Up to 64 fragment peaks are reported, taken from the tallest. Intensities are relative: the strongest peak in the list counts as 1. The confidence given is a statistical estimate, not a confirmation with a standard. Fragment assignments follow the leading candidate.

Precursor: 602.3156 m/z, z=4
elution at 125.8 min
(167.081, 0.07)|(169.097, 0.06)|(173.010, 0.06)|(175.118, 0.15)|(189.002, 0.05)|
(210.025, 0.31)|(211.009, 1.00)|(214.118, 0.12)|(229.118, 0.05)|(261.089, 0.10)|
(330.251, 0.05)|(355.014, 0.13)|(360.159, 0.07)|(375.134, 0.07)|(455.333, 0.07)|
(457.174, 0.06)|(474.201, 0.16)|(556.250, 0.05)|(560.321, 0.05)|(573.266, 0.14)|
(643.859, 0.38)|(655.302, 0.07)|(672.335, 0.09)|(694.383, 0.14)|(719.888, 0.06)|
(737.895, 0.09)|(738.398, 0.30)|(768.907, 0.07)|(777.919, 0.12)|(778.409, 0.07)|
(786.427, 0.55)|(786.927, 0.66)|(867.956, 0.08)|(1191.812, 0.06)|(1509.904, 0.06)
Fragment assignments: y1 = 175.12 | y10^2 = 643.86 | y11^2 = 694.38 | y12^2 = 737.90 | y13^2 = 786.43 | y14^2 = 867.96 | b2 = 214.12 | b4 = 474.20 | b5 = 573.27 | b6 = 672.34 | b4-NH3 = 457.17 | MEV internal = 360.16 | NME internal = 375.13 | y13^2 M+1 = 786.93
Suggested sequence: VNMEVVYPSTPAQYFHVLRR [fairly confident]
Backbone bonds with an ion: 9 of 19
Measured neutral mass: 2405.233 Da

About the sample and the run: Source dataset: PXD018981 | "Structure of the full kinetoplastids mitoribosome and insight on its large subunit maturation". Organisms in this study: Leishmania tarentolae and Trypanosoma cruzi cruzi. Proteins precipitated in cold ammonium acetate/methanol, digested with trypsin, analysed by nanoLC-MS/MS on a Q Exactive Plus with EASY-nanoLC 1000, label-free. Digest: trypsin.